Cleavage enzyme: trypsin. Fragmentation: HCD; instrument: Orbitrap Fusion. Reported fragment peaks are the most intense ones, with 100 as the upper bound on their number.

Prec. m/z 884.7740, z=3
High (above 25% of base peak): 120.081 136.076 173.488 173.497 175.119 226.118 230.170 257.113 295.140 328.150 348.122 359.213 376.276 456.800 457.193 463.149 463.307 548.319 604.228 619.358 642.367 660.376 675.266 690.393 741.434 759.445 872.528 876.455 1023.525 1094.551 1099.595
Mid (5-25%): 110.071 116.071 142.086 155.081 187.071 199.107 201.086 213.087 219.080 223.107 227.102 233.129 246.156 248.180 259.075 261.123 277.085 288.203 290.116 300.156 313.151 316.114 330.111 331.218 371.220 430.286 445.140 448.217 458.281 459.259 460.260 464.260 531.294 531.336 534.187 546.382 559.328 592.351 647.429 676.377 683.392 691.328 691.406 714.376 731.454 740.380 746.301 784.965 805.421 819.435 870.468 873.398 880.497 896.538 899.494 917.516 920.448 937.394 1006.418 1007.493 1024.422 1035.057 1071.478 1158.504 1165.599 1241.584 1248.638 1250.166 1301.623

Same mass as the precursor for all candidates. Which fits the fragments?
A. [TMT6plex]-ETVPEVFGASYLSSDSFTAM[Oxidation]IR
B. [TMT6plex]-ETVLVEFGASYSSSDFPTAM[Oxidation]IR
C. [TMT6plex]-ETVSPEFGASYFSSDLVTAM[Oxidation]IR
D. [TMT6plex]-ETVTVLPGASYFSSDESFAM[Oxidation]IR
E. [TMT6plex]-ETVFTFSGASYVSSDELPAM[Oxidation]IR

Option D.

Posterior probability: 99%
Annotation:
- y1, 175.119
- y2, 288.203
- y6, 740.380
- y9, 1071.478
- y10, 1158.504
- b1, 359.213
- b2, 460.260
- b3, 559.328
- b4, 660.376
- b5, 759.445
- b6, 872.528
- y6-CH4SO, 676.377
- y7-CH4SO, 805.421
- y8-CH4SO, 920.448
- y11-CH4SO, 1241.584
- b4-H2O, 642.367
- b5-H2O, 741.434
- a1, 331.218
- a3, 531.336
- a5, 731.454
- internal PGA, 226.118
- internal PGAS, 313.151
- imm F, 120.081
- imm Y, 136.076
- tag ion, 230.170